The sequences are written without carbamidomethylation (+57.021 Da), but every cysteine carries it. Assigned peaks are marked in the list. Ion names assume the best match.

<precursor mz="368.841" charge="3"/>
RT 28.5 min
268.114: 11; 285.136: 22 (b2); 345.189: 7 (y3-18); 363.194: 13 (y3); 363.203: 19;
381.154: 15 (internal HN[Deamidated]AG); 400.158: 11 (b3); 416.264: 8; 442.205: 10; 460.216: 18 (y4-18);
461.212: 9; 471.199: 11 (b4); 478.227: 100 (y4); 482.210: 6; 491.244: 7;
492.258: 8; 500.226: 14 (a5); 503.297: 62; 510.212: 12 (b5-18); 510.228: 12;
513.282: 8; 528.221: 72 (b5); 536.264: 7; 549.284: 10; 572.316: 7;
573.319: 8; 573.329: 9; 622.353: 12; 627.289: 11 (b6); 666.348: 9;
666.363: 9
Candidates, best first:
1) FHN[Deamidated]AGVDTSR: 98%
Mods: deamidation on N3
Bonds covered: 6 of 9
Precursor neutral mass: 1103.501 Da
Order taken from the database: F1-H2, T8-R10

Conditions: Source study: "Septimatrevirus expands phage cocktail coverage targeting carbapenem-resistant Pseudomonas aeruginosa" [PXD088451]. Proteins extracted in SDT buffer at 95°C, FASP digestion with trypsin, peptides extracted with formic acid/acetonitrile into PEG-preloaded vials; nanoLC (RSLC, 2-column, 108 min) DDA on timsTOF HT. Proteins were cut into peptides with trypsin. The instrument in this experiment was timsTOF HT.